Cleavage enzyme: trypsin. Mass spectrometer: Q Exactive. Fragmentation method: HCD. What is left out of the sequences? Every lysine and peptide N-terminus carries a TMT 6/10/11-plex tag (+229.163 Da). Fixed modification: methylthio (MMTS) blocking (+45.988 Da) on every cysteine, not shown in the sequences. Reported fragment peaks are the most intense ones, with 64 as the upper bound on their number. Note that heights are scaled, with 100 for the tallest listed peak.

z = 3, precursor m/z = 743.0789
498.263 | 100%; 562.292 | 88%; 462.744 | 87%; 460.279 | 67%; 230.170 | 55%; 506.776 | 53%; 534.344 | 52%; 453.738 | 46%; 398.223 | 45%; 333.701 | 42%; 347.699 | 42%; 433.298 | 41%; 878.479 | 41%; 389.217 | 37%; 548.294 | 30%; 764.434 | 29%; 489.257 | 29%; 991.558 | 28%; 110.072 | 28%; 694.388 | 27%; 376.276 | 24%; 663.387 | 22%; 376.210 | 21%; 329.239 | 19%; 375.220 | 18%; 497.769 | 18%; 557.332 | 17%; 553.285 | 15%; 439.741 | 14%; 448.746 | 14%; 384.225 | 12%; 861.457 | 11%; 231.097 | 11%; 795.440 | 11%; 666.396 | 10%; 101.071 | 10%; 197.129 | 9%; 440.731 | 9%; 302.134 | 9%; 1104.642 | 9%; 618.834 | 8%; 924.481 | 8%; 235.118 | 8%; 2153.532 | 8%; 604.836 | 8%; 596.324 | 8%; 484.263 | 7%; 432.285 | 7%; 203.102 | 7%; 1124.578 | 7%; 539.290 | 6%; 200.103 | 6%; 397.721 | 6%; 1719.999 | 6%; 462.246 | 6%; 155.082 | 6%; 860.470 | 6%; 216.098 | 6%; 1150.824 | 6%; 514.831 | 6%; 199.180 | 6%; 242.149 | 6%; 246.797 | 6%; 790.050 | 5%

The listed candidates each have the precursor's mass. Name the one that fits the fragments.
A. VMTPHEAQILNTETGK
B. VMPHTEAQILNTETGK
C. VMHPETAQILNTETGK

Answer: B
Matches (b and y ions) = 18 for A, 21 for B and 18 for C.

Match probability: 99%
Assignments: 498.263 -> b(7)++, 562.292 -> b(8)++, 462.744 -> b(6)++, 460.279 -> b(2), 230.170 -> tag ion, 534.344 -> y(3), 453.738 -> b(6)-H2O++, 398.223 -> b(5)++, 347.699 -> b(4)++, 433.298 -> y(2), 878.479 -> y(6), 389.217 -> b(5)-H2O++, 764.434 -> y(5), 489.257 -> b(7)-H2O++, 991.558 -> y(7), 110.072 -> immonium H, 694.388 -> b(4), 376.276 -> y(1), 663.387 -> y(4), 329.239 -> b(1), 557.332 -> b(3), 553.285 -> b(8)-H2O++, 439.741 -> y(6)++, 861.457 -> y(6)-NH3, 231.097 -> int TE, 795.440 -> b(5), 666.396 -> a(4), 101.071 -> immonium Q, 302.134 -> int TEA, 1104.642 -> y(8), 618.834 -> b(9)++, 924.481 -> b(6), 235.118 -> int PH, 432.285 -> a(2), 203.102 -> int TE-CO, 200.103 -> int AQ, 860.470 -> y(6)-H2O, 216.098 -> int NT, 242.149 -> int QI